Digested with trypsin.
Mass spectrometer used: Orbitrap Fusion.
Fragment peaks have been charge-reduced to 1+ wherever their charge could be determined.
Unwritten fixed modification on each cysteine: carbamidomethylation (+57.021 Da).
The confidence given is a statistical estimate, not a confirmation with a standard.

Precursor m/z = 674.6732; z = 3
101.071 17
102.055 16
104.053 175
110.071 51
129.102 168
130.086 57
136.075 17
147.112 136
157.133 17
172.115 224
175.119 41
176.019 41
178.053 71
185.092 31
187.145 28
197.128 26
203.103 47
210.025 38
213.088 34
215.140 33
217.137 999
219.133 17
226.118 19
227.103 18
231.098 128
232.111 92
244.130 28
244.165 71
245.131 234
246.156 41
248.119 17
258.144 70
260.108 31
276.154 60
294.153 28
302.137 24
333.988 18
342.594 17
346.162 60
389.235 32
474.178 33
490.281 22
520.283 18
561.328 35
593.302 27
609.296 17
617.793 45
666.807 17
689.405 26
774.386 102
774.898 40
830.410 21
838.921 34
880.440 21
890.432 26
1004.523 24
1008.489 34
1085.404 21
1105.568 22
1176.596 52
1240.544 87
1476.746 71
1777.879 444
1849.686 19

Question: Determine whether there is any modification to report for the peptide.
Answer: None.

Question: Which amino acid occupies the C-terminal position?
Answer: That is lysine (K).

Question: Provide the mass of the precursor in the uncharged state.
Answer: From (m/z − 1.00728) × 3 we get 2020.998 Da.

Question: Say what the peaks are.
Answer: 147.112: y1 +K, 276.154: y2 +E, 389.235: y3 +I, 490.281: y4 +T, 561.328: y5 +A, 689.405: y6 +K, 1004.523: y9 +AED, 1105.568: y10 +T, 1176.596: y11 +A, 1476.746: y14 +GDK, 774.386: y15^2 +A, 838.921: y16^2 +E, 1777.879: y17 +T, 245.131: b2 +MI, 129.102: y1-H2O, 130.086: y1-NH3, 258.144: y2-H2O, 830.410: y16-NH3^2, 880.440: y17-H2O^2, 217.137: a2, 187.145: internal IT-CO, 197.128: internal IT-H2O, 203.103: internal TE-CO, 213.088: internal TE-H2O, 215.140: internal IT, 231.098: internal TE, 244.130: internal DK, 102.055: immonium E, 104.053: immonium M

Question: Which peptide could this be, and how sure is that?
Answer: MITEAGDKATAEDKATIEK (confidence 0.99)

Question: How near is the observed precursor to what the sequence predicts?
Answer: Error in ppm: -0.5 (calculated m/z 674.6735).

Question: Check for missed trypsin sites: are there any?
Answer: It contains 2, located after K8 and K14.

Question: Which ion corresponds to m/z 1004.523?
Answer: The identity of the m/z 1004.523 peak is y9: the last 9 residues (AEDKATIEK), charge 1+.

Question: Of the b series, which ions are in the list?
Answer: b2.